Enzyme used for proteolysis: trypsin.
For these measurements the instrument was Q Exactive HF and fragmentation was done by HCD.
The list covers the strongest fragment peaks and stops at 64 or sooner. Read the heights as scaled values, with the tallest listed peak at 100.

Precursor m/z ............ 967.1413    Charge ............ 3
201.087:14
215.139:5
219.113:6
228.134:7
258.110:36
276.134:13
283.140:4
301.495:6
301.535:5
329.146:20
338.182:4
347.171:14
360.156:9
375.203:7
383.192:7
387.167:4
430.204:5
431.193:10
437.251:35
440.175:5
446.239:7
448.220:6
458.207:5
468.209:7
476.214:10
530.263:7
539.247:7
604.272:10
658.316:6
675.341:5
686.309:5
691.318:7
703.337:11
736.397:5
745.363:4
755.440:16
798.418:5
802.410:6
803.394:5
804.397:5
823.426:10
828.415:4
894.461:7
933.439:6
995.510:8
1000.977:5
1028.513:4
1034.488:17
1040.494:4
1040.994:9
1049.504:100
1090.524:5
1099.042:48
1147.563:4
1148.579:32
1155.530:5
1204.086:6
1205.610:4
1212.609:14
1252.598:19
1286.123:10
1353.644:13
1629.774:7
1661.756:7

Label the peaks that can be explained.
338.182 = y2 +YR, 437.251 = y3 +V, 736.397 = y6 +ALD, 823.426 = y7 +S, 894.461 = y8 +A, 995.510 = y9 +T, 1155.530 = y10 +C[Carbamidomethyl], 1252.598 = y11 +P, 1353.644 = y12 +T, 1629.774 = y14 +FE, 1000.977 = y17++ +SQR, 1049.504 = y18++ +P, 1099.042 = y19++ +V, 1148.579 = y20++ +V, 1212.609 = y21++ +Q, 1286.123 = y22++ +F, 258.110 = b3 +AGE, 329.146 = b4 +A, 476.214 = b5 +F, 604.272 = b6 +Q, 703.337 = b7 +V, 802.410 = b8 +V, 1040.494 = y18-H2O++, 1040.994 = y18-NH3++, 1090.524 = y19-NH3++, 1204.086 = y21-NH3++, 458.207 = b5-H2O, 686.309 = b7-NH3, 448.220 = a5, 675.341 = a7, 201.087 = internal EA, 219.113 = internal AF, 228.134 = internal QV, 276.134 = internal FQ, 347.171 = internal AFQ, 375.203 = internal FQV, 446.239 = internal AFQV, 745.363 = internal PSQRFE

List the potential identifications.
1) AGEAFQVVPSQRFETPC[Carbamidomethyl]TASALDVYR (99%)